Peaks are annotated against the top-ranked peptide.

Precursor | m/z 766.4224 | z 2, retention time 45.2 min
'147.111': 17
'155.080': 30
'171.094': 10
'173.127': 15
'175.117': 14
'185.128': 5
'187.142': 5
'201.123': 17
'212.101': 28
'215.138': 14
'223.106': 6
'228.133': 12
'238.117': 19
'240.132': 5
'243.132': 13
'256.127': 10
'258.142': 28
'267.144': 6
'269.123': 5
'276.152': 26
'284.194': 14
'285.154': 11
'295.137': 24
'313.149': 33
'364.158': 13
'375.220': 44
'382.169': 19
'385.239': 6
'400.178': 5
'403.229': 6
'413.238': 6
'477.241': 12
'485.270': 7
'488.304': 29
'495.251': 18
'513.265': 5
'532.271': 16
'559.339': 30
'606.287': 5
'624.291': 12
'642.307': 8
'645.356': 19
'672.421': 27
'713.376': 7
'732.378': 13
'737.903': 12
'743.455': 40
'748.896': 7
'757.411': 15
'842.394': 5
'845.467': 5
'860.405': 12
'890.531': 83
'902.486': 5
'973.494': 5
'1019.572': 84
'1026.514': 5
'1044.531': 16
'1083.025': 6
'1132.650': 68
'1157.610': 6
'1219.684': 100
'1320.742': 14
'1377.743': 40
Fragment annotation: 147.11: y1 +K | 276.15: y2 +E | 375.22: y3 +V | 488.30: y4 +I | 559.34: y5 +A | 672.42: y6 +L | 743.46: y7 +A | 890.53: y8 +F | 1019.57: y9 +E | 1132.65: y10 +L | 1219.68: y11 +S | 1320.74: y12 +T | 1377.74: y13 +G | 737.90: y14++ +P | 155.08: b2 +GP | 212.10: b3 +G | 313.15: b4 +T | 400.18: b5 +S | 513.27: b6 +L | 642.31: b7 +E | 860.41: b9 +FA | 973.49: b10 +L | 1044.53: b11 +A | 1157.61: b12 +I | 258.14: y2-H2O | 295.14: b4-H2O | 382.17: b5-H2O | 495.25: b6-H2O | 624.29: b7-H2O | 842.39: b9-H2O | 1026.51: b11-H2O | 285.15: a4 | 485.27: a6 | 757.41: precursor-H2O++ | 173.13: internal-SL-CO | 185.13: internal-AL | 201.12: internal-SL | 215.14: internal-LE-CO | 238.12: internal-PGT-H2O | 243.13: internal-LE | 256.13: internal-PGT | 284.19: internal-AIV | 403.23: internal-FALA | 413.24: internal-AIVE
Likeliest peptide: GPGTSLEFALAIVEK, 99%
Mods: none; Error: +0.6 ppm; Share of listed intensity explained: 85%; Bonds covered: 14 of 14; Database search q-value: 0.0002; Precursor neutral mass: 1530.830 Da

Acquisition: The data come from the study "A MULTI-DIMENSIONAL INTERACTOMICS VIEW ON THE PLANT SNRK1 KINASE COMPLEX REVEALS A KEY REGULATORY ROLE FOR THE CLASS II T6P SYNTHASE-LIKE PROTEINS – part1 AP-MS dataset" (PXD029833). The material is from Arabidopsis thaliana. Proteins were subjected to digestion with trypsin.